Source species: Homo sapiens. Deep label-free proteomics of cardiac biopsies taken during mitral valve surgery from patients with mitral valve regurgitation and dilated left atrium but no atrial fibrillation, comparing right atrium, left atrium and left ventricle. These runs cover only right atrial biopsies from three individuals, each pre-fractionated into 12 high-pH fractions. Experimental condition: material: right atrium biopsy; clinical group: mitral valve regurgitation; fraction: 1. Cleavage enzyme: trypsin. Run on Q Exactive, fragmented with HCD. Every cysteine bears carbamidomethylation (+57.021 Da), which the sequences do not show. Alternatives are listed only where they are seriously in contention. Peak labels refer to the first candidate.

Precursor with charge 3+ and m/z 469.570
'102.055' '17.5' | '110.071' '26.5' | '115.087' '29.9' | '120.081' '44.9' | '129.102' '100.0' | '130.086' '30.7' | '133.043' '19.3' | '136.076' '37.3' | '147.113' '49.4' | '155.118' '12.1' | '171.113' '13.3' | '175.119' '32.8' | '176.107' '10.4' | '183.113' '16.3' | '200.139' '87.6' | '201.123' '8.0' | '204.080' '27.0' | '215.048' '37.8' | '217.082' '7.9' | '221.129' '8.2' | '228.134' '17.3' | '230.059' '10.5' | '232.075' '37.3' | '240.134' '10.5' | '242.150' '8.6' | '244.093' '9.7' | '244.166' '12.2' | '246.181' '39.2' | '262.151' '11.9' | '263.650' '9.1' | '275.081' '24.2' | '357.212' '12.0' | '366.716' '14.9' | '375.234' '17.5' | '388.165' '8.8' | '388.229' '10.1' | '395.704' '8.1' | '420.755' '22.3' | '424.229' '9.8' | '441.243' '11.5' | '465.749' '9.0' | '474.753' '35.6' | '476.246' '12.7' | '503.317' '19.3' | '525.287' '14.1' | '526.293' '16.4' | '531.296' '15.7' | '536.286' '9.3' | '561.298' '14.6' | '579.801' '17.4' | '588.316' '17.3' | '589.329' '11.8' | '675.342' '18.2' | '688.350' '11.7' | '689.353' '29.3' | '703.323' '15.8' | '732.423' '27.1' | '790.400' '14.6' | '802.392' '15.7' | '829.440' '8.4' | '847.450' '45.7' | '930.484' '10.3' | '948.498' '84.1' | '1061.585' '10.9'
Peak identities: y1 at 147.11, y2 at 246.18, y4 at 503.32, y6 at 732.42, y6 2+ at 366.72, y7 at 847.45, y7 2+ at 424.23, y8 at 948.50, y8 2+ at 474.75, y9 at 1061.59, y9 2+ at 531.30, y10 2+ at 588.32, b2 at 232.08, y1-H2O at 129.10, y1-NH3 at 130.09, y3-H2O at 357.21, y7-H2O at 829.44, y8-H2O at 930.48, y8-H2O 2+ at 465.75, y10-NH3 2+ at 579.80, a2 at 204.08, internal-CNL at 388.17, imm E at 102.06, imm C(cam) at 133.04
Peptide call: ACNLTDTQKEVK
Reliability: 99%
Close rivals: n/a
Mods: only the fixed ones
Theoretical neutral mass: 1405.6871 Da
Explained intensity: 47%
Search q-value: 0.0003
Organism: Homo sapiens
Residues whose order the peaks leave open: A1-C2, T7-Q8, K9-E10